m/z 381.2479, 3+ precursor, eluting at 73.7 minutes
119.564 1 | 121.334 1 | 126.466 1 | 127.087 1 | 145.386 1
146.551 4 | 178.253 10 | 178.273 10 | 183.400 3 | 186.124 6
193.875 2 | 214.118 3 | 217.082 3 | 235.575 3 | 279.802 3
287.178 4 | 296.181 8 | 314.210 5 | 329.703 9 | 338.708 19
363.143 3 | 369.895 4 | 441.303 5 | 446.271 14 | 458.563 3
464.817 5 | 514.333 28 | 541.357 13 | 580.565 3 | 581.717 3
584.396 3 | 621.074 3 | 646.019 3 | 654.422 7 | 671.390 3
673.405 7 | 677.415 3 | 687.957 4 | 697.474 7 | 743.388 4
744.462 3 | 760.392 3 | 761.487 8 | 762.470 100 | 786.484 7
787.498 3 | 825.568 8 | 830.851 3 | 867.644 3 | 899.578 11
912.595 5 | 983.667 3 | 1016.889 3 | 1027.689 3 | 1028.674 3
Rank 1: NVSKLNILKL
ID confidence: 99%
Modified residues: none | Molecular formula: C52H96N14O14 | Calculated mass: 1140.7230 Da | Explained intensity: 28% | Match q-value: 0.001 | Organism: Homo sapiens | Observed mass: 1140.722 Da
Matched peaks: 186.124 [a(2)], 214.118 [b(2)], 446.271 [c(4)], 464.817 [y(8)^2+], 514.333 [c(9)^2+], 584.396 [z(5)], 673.405 [c(6)], 697.474 [z(6)], 786.484 [c(7)], 825.568 [z(7)], 899.578 [c(8)], 912.595 [z(8)], 1027.689 [y(9)]

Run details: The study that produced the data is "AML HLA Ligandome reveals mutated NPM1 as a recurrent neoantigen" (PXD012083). The biological source of the sample is Homo sapiens. Sample details: clinical group: acute myeloid leukemia; extract: HLA-bound peptides (immunoprecipitation). No protease was added before measurement. MS/MS fragmentation: EThcD.